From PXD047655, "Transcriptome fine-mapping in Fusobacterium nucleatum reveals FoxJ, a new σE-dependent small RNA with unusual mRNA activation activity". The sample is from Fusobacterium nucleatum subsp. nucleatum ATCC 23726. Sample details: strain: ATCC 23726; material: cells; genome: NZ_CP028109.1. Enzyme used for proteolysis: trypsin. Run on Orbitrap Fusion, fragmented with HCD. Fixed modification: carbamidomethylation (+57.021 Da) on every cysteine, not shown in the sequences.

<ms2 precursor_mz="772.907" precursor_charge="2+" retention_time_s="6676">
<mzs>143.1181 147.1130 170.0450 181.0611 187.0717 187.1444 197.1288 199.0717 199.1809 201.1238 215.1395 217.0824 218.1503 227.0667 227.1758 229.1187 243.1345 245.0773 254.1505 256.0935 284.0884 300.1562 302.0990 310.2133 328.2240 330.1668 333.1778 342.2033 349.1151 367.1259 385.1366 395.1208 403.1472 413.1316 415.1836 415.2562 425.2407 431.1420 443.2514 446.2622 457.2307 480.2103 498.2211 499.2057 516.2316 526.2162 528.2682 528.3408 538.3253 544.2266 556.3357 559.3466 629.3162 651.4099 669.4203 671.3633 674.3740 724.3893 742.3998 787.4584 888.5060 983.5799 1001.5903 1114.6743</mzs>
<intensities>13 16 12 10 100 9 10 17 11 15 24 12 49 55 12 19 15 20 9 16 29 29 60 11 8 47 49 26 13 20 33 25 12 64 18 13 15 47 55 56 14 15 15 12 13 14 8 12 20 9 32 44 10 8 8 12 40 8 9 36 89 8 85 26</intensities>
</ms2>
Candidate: EDGEILTLDILDAK
P(correct): 99%
PTMs: none | Chemical formula: C67H113N15O26 | Calculated mass: 1543.7981 Da | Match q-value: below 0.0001 | Source protein: Transcriptional regulator, MarR family (HMPREF0397_0330, D5RAU5) | Measured neutral mass: 1543.799 Da
Annotation: 147.1130 = y1, 218.1503 = y2, 333.1778 = y3, 446.2622 = y4, 559.3466 = y5, 674.3740 = y6, 787.4584 = y7, 888.5060 = y8, 1001.5903 = y9, 1114.6743 = y10, 245.0773 = b2, 302.0990 = b3, 431.1420 = b4, 544.2266 = b5, 201.1238 = y2-NH3, 983.5799 = y9-H2O, 227.0667 = b2-H2O, 284.0884 = b3-H2O, 413.1316 = b4-H2O, 526.2162 = b5-H2O, 217.0824 = a2, 403.1472 = a4, 516.2316 = a5, 187.0717 = internal GE, 187.1444 = internal LT-CO, 197.1288 = internal LT-H2O, 199.1809 = internal IL-CO, 215.1395 = internal LT, 227.1758 = internal IL, 229.1187 = internal LD, 243.1345 = internal EI, 300.1562 = internal GEI, 310.2133 = internal ILT-H2O, 328.2240 = internal ILT, 330.1668 = internal TLD, 342.2033 = internal LDI, 415.1836 = internal DGEI, 443.2514 = internal LTLD, 457.2307 = internal DILD